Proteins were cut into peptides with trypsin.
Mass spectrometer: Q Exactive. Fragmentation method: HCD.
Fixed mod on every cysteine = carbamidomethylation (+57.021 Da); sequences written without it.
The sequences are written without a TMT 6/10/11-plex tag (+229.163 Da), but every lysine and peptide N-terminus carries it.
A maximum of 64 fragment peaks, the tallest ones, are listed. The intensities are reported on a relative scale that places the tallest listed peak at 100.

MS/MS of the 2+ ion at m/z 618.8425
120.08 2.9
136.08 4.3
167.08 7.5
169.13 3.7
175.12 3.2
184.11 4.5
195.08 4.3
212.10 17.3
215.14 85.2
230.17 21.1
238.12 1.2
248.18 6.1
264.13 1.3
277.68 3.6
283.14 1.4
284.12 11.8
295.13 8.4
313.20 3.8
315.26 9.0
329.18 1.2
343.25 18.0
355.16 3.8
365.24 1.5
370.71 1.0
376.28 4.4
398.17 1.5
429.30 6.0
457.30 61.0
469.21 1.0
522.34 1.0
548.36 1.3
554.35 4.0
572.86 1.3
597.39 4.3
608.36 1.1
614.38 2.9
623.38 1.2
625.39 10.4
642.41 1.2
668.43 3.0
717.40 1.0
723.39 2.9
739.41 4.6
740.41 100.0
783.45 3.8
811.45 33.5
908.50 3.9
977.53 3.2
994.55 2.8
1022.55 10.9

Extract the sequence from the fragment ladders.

Precursor record: m/z 618.8425 | charge 2+ | neutral mass 1235.670 Da.

b series, N-terminal end first, starting from the mass of a proton (1.007):
b1 343.25: +342.24 = L/I with the terminal +229.16
b2 457.30: +114.05 = N
b3 554.35: +97.05 = P
b4 625.39: +71.04 = A
b5 740.41: +115.02 = D
b6 811.45: +71.04 = A
b7 908.50: +97.05 = P
b8 1022.55: +114.05 = N
Taking water and the last b ion from MH+ leaves 196.12 = a gap that fits P + V (order open)

Together the steps give LNPADAPN<gap 196.12>, with each open stretch written as its mass. Mass does not tell L from I, so L stands for either.

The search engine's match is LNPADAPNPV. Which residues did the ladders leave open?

Gap 196.12 -> PV (196.121)
Total: 1235.671 Da calculated, 1235.670 Da from the precursor.

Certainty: confident, 99%
Assigned peaks: 184.11 (int(NP-28)); 212.10 (int(NP)); 215.14 (y2); 230.17 (tag ion); 283.14 (int(NPA)); 284.12 (int(PAD)); 315.26 (a1); 329.18 (y3); 343.25 (b1); 355.16 (int(PADA)); 398.17 (int(NPAD)); 429.30 (a2); 457.30 (b2); 554.35 (b3); 597.39 (a4); 608.36 (b4-17); 625.39 (b4); 723.39 (b5-17); 740.41 (b5); 783.45 (a6); 811.45 (b6); 908.50 (b7); 994.55 (a8); 1022.55 (b8)